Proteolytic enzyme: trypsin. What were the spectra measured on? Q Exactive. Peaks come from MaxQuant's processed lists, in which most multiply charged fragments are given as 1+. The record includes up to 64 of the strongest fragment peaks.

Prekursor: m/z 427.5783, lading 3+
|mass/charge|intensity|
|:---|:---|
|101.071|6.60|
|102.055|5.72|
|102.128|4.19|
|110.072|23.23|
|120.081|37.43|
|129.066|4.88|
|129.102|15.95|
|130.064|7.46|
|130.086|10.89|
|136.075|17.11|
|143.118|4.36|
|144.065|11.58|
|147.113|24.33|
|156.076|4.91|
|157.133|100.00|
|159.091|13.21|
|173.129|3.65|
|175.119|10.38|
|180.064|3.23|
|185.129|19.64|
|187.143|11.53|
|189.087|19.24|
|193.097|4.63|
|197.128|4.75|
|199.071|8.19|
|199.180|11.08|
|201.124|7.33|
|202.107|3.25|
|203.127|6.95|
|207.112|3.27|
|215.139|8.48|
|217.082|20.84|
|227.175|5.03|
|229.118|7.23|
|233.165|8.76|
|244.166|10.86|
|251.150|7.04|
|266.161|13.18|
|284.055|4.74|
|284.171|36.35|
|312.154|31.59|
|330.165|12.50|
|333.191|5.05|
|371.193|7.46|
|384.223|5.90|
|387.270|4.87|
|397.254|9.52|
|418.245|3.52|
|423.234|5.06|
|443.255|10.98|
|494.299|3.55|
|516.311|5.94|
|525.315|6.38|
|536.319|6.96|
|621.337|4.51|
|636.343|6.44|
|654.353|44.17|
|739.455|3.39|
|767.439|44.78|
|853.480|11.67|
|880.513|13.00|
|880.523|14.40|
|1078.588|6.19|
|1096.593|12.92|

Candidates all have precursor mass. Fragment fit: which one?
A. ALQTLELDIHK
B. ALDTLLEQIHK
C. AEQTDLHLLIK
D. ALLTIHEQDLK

B, peptide ALDTLLEQIHK. Matches (b and y ions) = 5 for A, 10 for B, 2 for C and 3 for D.

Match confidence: very strong
Peaks accounted for: 157.133 a2 | 767.439 y6 | 654.353 y5 | 284.171 y2 | 312.154 internal LDT-H2O | 147.113 y1 | 110.072 imm. H | 217.082 internal DT | 185.129 b2 | 189.087 internal DT-CO | 129.102 y1-H2O | 880.523 y7 | 266.161 y2-H2O | 1096.593 y9 | 330.165 internal LDT | 187.143 internal TL-CO | 199.180 internal LL-CO | 130.086 y1-NH3 | 397.254 y3 | 215.139 internal TL | 199.071 internal DT-H2O | 371.193 internal LEQ | 201.124 internal LD-CO | 229.118 internal LD | 251.150 internal IH | 101.071 imm. Q | 636.343 y5-H2O | 525.315 y4 | 1078.588 y9-H2O | 384.223 y6^2 | 102.055 imm. E | 227.175 internal LL | 197.128 internal TL-H2O